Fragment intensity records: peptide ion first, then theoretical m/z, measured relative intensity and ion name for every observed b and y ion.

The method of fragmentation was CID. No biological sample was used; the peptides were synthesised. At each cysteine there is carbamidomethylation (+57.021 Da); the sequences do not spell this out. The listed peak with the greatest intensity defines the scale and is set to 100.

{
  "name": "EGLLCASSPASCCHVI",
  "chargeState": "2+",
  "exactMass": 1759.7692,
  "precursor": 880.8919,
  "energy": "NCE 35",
  "mz": [300.16,368.23,413.24,472.21,515.73,528.26,559.24,573.27,594.76,644.31,674.78,688.29,731.32,731.34,765.81,775.32,787.86,815.34,816.37,818.37,846.36,915.42,943.41,986.46,1030.44,1073.49,1117.48,1188.51,1233.52,1348.54,1393.55,1461.63,1530.61,1574.71,1629.68],
  "I": [2.5,1.6,2.9,0.2,0.9,4.7,0.4,3.3,0.4,9.5,10.5,8.3,21.9,21.9,5.6,32.4,4.2,23.8,1.9,12.7,2.9,0.4,100.0,13.2,45.8,3.5,44.5,36.4,2.4,30.2,1.3,2.3,0.2,0.1,0.1],
  "annotation": ["b3","y3","b4","y8 2+","y9 2+","y4","y10 2+","b5","y11 2+","b6","y12 2+","y5","y13 2+","b7","b14 2+","y6","y14 2+","b15 2+","y15 2+","b8","y7","b9","y8","b10","y9","b11","y10","y11","b12","y12","b13","y13","b14","y14","b15"]
}

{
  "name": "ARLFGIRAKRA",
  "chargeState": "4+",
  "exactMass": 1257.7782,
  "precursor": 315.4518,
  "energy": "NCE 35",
  "mz": [90.05,114.58,125.42,149.10,171.12,201.13,223.15,228.15,238.83,244.65,246.16,257.84,272.17,273.16,301.20,306.86,329.71,338.55,341.23,344.55,357.74,374.25,386.25,390.58,396.59,407.76,443.27,445.29,459.79,488.30,516.33,545.32],
  "I": [0.1,0.1,0.1,0.1,0.1,0.1,0.1,5.0,0.7,0.7,0.1,6.8,0.3,0.8,1.7,7.3,0.1,0.1,12.5,3.0,6.8,0.1,100.0,0.3,6.1,0.1,0.1,0.3,7.0,1.1,0.5,0.4],
  "annotation": ["y1","b2 2+","y3 3+","y4 3+","b3 2+","y5 3+","y4 2+","b2","y6 3+","b4 2+","y2","y7 3+","b7 3+","b5 2+","y5 2+","y8 3+","b6 2+","b9 3+","b3","y9 3+","y6 2+","y3","y7 2+","b10 3+","y10 3+","b7 2+","b8 2+","y4","y8 2+","b4","y9 2+","b5"]
}

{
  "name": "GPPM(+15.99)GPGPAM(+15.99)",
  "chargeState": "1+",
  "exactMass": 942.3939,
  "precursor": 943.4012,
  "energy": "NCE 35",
  "mz": [334.14,391.16,399.17,456.19,488.22,545.24,553.24,610.27,692.27,707.32,778.36,789.33,886.38],
  "I": [6.6,3.4,1.8,3.3,60.0,70.6,3.4,17.0,4.4,10.2,100.0,75.7,7.2],
  "annotation": ["y3","y4","b4","b5","y5","y6","b6","b7","y7","b8","b9","y8","y9"]
}

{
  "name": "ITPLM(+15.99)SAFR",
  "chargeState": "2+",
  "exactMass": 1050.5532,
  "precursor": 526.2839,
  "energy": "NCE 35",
  "mz": [175.12,215.14,312.19,314.15,322.19,393.22,419.22,425.28,469.74,480.26,572.31,627.29,659.34,730.38,740.38,837.43,877.45,938.48],
  "I": [0.3,5.0,0.1,0.1,1.1,0.1,100.0,0.5,2.3,0.9,0.7,1.4,0.2,0.7,0.5,24.1,0.5,0.5],
  "annotation": ["y1","b2","b3","y5 2+","y2","y3","y7 2+","b4","y8 2+","y4","b5","y5","b6","b7","y6","y7","b8","y8"]
}